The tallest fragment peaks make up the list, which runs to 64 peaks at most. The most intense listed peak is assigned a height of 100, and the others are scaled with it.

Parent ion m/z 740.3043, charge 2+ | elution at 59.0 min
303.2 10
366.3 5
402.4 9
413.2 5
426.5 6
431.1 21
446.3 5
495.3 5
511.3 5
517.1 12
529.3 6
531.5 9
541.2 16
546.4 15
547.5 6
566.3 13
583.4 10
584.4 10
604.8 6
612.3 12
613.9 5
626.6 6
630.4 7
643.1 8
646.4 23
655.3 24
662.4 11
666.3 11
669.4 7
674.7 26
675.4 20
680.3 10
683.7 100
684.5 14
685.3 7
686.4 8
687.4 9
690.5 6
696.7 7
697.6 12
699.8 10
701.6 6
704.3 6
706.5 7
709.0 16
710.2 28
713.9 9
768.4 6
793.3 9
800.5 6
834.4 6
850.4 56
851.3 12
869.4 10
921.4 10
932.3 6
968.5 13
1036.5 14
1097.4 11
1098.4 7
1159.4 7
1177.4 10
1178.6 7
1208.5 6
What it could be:
1. [+42.0106]-AGTGDDAGM[+15.9949]DEVQR | 0.99
Mods: acetylation on the N-terminus and oxidation on M9; Formula: C56H90N18O27S; Monoisotopic mass: 1478.5944 Da; Error: -0.2 ppm; Explained intensity: 47%; Bonds covered: 11 of 13; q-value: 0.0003; Neutral mass: 1478.594 Da; Stretches of unproven order: G4-D5, Q13-R14
Peak identities: 303.2 (y2), 402.4 (y3), 531.5 (y4), 541.2 (b6-18), 604.8 (y11^2), 612.3 (b7-18), 630.4 (b7), 646.4 (y5), 655.3 (y12^2), 669.4 (b8-18), 683.7 (y13^2), 687.4 (b8), 793.3 (y6), 834.4 (b9), 850.4 (y7), 851.3 (y7 iso1), 921.4 (y8), 1036.5 (y9), 1159.4 (b12-18), 1177.4 (b12), 1178.6 (b12 iso1), 1208.5 (y11)

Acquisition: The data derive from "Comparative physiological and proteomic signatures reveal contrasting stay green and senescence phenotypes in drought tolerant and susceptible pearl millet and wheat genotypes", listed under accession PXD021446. Species listed for the study: Triticum aestivum and [Pennisetum] glaucum subsp. monodii. Conditions of this sample: extract: total protein, SDS-PAGE pre-fractionated, in-gel tryptic digest. The protease here was trypsin. Instrument: LTQ Orbitrap Elite (fragmentation by CID). Fragment masses are of low resolution, good to about 0.5 m/z.